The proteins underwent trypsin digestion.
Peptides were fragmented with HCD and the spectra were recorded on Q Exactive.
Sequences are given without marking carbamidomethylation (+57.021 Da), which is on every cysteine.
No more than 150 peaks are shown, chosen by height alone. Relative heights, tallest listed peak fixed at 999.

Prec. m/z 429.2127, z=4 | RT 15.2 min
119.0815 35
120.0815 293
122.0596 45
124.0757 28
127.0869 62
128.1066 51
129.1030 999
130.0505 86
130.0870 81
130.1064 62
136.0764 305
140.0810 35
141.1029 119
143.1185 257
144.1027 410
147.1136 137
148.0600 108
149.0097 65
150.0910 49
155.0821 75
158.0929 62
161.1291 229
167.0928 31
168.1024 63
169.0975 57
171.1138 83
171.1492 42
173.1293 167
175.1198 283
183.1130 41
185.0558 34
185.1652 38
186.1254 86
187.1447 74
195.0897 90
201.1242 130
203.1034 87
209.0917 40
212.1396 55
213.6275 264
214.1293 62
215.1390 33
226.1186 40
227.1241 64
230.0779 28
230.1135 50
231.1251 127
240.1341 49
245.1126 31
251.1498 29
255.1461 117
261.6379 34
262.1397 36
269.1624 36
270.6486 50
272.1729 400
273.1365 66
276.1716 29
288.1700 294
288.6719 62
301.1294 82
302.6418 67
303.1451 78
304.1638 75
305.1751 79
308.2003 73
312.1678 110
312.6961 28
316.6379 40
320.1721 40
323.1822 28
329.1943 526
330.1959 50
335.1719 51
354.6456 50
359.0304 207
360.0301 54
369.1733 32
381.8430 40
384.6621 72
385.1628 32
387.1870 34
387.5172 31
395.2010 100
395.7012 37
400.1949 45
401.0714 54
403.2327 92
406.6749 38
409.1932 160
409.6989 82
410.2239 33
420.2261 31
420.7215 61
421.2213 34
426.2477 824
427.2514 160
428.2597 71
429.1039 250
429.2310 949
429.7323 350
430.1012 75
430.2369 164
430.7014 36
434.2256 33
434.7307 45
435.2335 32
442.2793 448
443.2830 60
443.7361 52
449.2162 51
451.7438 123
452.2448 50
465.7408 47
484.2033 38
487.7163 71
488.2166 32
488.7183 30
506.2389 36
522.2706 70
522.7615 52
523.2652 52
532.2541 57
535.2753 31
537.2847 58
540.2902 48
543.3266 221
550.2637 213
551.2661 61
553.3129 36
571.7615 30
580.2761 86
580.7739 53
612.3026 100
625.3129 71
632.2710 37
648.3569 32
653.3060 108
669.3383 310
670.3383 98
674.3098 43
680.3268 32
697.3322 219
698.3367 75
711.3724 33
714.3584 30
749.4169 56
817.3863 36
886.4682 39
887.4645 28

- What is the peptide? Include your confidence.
  GKHYHGHINDEPGPR [very strong]

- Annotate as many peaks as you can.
  426.25 -> y4, 329.19 -> y3, 272.17 -> y2, 136.08 -> Y immonium, 175.12 -> y1, 213.63 -> y4 2+, 427.25 -> y4 M+1, 255.15 -> y2-NH3, 312.17 -> y3-NH3, 186.13 -> b2, 580.28 -> b10 2+, 305.18 -> b3-H2O, 273.14 -> b7 3+, 158.09 -> y1-NH3, 214.13 -> y4 2+ M+1, 537.28 -> y5-H2O, 169.10 -> b2-NH3, 580.77 -> b10 2+ M+1, 522.76 -> b9 2+, 523.27 -> b9 2+ M+1, 330.20 -> y3 M+1, 465.74 -> b8 2+, 400.19 -> b7-H2O 2+, 817.39 -> b7, 387.19 -> b10 3+, 680.33 -> b6, 571.76 -> b10-NH3 2+, 323.18 -> b3

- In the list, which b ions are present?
  b2, b3, b6, b7, b8, b9 and b10.

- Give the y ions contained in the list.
  y1, y2, y3 and y4.

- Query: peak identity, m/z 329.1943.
  The peak at m/z 329.1943 is the ion y3, which here means the last 3 residues (GPR), charge 1+.